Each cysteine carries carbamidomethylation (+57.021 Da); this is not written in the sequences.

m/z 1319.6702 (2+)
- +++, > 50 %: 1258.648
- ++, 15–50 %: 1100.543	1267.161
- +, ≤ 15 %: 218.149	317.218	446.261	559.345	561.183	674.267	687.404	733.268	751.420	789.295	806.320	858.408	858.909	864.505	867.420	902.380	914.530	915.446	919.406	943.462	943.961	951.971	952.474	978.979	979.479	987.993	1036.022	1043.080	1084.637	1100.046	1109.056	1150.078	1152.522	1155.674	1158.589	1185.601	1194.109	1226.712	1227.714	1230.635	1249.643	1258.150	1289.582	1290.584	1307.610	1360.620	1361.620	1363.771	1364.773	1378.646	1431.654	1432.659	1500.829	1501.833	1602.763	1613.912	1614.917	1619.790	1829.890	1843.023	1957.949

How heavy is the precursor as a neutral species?
2637.326 Da; that is (m/z − 1.00728) times 2.

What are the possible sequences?
(+42.01)-M(+15.99)YSDEIDIIHHAAGLGGIGAIEVAK (99%)

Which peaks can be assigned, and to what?
y2 = 218.149, y3 = 317.218, y4 = 446.261, y5 = 559.345, y7 = 687.404, y10 = 914.530, y12 = 1084.637, y13 = 1155.674, y14 = 1226.712, y14 isotope = 1227.714, y15 = 1363.771, y15 isotope = 1364.773, y16 = 1500.829, y16 isotope = 1501.833, y17 = 1613.912, y17 isotope = 1614.917